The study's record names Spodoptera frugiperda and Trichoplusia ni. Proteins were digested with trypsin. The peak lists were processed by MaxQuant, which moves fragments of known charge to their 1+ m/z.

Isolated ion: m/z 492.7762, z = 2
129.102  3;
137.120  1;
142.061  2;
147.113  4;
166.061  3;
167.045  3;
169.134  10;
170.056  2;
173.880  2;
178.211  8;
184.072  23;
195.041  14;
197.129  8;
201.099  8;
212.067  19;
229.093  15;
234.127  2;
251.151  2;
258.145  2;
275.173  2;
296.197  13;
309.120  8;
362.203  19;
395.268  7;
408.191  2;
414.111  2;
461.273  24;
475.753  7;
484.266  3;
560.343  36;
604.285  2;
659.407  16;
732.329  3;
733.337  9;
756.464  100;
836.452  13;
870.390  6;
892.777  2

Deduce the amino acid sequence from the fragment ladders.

A neutral mass of 983.538 Da follows from the precursor at m/z 492.7762 with charge 2+.

y series | from C-terminus | start H2O + H+ (19.018):
y1 147.113: +128.095 = K
y2 275.173: +128.060 = Q
y3 362.203: +87.030 = S
y4 461.273: +99.070 = V
y5 560.343: +99.070 = V
y6 659.407: +99.064 = V
y7 756.464: +97.057 = P
Remaining mass between the last y ion and MH+: 228.08 = tentatively M + P, or N + N, order unknown

Partial sequence: <gap 228.08>PVVVSQK.

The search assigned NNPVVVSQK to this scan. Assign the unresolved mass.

NN weighs 228.086, for the gap of 228.08.
The peptide's calculated mass is 983.540 Da.

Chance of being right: 0.99
Peak labels: 756.464: y7, 560.343: y5, 461.273: y4, 212.067: b2-NH3, 362.203: y3, 659.407: y6, 229.093: b2, 296.197: internal PVV, 169.134: internal PV-CO, 197.129: internal PV, 201.099: a2, 309.120: b3-NH3, 395.268: internal PVVV, 147.113: y1, 484.266: parent-NH3++, 129.102: y1-H2O, 408.191: b4-NH3, 275.173: y2, 258.145: y2-NH3